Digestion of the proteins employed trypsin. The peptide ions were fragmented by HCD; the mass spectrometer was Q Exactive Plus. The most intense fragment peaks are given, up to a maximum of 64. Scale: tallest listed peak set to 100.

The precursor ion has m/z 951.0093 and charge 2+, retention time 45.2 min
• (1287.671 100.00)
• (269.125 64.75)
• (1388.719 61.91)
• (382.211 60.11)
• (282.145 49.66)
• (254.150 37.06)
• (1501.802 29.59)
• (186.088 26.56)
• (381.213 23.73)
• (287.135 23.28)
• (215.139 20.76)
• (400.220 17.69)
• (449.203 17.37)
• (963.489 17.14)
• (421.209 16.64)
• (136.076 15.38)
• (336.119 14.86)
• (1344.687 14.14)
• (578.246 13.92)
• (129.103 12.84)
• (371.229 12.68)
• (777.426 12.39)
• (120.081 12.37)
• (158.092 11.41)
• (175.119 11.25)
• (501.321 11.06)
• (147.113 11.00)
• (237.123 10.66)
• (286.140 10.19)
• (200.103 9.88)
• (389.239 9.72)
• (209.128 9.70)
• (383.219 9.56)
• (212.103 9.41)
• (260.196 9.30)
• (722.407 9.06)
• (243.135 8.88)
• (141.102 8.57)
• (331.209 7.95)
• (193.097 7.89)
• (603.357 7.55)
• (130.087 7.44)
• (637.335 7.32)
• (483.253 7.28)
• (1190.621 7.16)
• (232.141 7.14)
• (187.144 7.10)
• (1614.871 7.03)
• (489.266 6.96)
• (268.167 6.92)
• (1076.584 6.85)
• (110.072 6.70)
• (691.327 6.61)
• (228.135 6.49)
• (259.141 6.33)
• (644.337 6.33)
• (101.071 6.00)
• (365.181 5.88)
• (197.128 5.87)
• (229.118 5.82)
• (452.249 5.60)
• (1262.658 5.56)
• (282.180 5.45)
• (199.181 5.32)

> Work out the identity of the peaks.
120.081 is immonium F | 158.092 is a2 | 175.119 is y1 | 186.088 is b2 | 187.144 is internal TL-CO | 197.128 is internal TL-H2O | 212.103 is internal PN | 215.139 is internal TL | 228.135 is internal NL | 232.141 is y2 | 259.141 is a3 | 269.125 is b3-H2O | 287.135 is b3 | 331.209 is y3 | 382.211 is b4-H2O | 400.220 is b4 | 644.337 is y12(2+) | 777.426 is y7 | 963.489 is y9 | 1076.584 is y10 | 1190.621 is y11 | 1287.671 is y12 | 1388.719 is y13 | 1501.802 is y14

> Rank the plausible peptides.
NATLITPNLGEFEAVVGR, probability 99%

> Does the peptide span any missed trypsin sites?
No site was missed.

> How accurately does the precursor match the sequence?
-0.7 ppm, based on a calculated m/z of 951.0100.